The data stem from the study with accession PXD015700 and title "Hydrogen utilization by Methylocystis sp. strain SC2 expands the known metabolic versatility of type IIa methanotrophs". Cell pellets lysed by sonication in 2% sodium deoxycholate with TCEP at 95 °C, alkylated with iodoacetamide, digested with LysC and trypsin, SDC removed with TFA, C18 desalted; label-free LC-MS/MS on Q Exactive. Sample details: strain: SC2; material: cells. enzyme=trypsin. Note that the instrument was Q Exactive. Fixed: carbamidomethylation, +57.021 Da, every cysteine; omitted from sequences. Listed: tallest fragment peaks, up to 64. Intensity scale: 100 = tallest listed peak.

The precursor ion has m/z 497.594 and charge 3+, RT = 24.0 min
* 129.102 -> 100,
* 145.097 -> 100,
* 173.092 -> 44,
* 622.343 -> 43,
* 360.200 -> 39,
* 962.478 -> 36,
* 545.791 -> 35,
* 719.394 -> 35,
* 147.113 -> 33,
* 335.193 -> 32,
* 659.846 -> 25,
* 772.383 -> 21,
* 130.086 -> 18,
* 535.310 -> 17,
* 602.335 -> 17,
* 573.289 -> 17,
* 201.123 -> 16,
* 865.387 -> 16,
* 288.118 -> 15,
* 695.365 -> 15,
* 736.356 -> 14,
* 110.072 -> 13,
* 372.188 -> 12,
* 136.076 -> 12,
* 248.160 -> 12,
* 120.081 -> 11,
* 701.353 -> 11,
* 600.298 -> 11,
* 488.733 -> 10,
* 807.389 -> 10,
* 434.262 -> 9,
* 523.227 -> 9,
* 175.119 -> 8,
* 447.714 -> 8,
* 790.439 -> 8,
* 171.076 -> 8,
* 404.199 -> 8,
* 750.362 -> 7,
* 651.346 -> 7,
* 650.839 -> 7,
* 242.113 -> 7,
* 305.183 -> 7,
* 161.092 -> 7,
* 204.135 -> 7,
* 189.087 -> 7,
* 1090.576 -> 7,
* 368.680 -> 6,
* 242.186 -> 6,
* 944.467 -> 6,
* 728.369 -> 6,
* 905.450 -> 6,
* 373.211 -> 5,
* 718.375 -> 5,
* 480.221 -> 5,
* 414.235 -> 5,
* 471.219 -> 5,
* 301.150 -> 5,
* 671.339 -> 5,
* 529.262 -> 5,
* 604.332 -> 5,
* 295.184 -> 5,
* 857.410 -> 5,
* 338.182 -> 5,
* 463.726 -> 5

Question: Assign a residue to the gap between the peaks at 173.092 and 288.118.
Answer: For a gap of 115.026, the match is aspartate (D), with residue mass 115.027.

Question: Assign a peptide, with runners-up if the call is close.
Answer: TADIKGDAPSTVSTK 0.99

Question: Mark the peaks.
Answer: 129.102 -> y1-H2O | 130.086 -> y1-NH3 | 145.097 -> a2 | 147.113 -> y1 | 161.092 -> int ST-CO | 171.076 -> int ST-H2O | 173.092 -> b2 | 189.087 -> int ST | 201.123 -> int TV | 242.186 -> int IK | 248.160 -> y2 | 288.118 -> b3 | 301.150 -> int KGD | 335.193 -> y3 | 360.200 -> y7 2+ | 372.188 -> int KGDA | 414.235 -> int DIKG | 434.262 -> y4 | 529.262 -> b11 2+ | 535.310 -> y5 | 545.791 -> y11 2+ | 573.289 -> int PSTVST | 602.335 -> y12 2+ | 604.332 -> y6-H2O | 622.343 -> y6 | 650.839 -> y13-H2O 2+ | 651.346 -> y13-H2O 2+ isotope | 659.846 -> y13 2+ | 695.365 -> y14 2+ | 701.353 -> b7 | 719.394 -> y7 | 772.383 -> b8 | 905.450 -> y9 | 944.467 -> y10-H2O | 962.478 -> y10 | 1090.576 -> y11

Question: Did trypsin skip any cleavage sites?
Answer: Uncut after K5; total 1.

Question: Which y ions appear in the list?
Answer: y1, y2, y3, y4, y5, y6, y7, y9, y10, y11, y12, y13 and y14.

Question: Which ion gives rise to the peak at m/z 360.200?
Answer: That peak, m/z 360.200, is y7 2+: the last 7 residues (PSTVSTK), charge 2+.